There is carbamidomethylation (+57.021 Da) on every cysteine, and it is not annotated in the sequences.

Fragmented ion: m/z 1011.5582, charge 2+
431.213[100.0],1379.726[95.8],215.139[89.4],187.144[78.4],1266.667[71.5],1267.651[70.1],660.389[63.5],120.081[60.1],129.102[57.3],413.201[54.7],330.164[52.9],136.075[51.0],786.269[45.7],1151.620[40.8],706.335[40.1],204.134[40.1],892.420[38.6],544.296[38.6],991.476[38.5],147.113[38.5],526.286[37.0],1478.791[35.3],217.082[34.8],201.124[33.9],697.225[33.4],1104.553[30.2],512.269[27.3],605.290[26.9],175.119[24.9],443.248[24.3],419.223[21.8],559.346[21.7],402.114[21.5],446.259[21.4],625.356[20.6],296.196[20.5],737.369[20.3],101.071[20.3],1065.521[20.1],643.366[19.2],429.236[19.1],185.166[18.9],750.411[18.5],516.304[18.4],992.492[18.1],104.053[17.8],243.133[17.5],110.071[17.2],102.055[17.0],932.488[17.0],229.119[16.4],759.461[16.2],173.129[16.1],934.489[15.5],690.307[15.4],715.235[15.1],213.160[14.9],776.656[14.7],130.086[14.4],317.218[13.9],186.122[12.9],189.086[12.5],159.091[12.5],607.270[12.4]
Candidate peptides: {"TITDIVLN[+0.9840]GTAYVTLEIGK": "very strong"}
Modified residues: deamidation on N8
Formula: C91H152N20O31
Monoisotopic mass: 2021.0932 Da
Explained intensity: 64%
Protein match: 2,4-dienoyl-CoA reductase [(3E)-enoyl-CoA-producing], mitochondrial (Decr1, Q9CQ62)
Residues: 163-181
Fragment ions: imm E at 102.055 | y1-H2O at 129.102 | y1-NH3 at 130.086 | imm Y at 136.075 | y1 at 147.113 | int. VT-CO at 173.129 | int. IV-CO at 185.166 | y2-H2O at 186.122 | a2 at 187.144 | int. TD-CO at 189.086 | int. VT at 201.124 | y2 at 204.134 | int. IV at 213.160 | b2 at 215.139 | int. TD at 217.082 | int. DI at 229.119 | int. LE at 243.133 | y3 at 317.218 | int. ITD at 330.164 | b4-H2O at 413.201 | y4-NH3 at 429.236 | b4 at 431.213 | int. ITDI at 443.248 | y4 at 446.259 | a5 at 516.304 | b5-H2O at 526.286 | b5 at 544.296 | y5 at 559.346 | b6-H2O at 625.356 | b6 at 643.366 | y6 at 660.389 | y7 at 759.461 | y11 at 1151.620 | y12 at 1266.667 | y13 at 1379.726 | y14 at 1478.791

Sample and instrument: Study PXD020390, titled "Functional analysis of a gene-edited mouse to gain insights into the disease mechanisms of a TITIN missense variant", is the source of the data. Sampled organism(s): Mus musculus. The protease here was trypsin. Recorded on Q Exactive.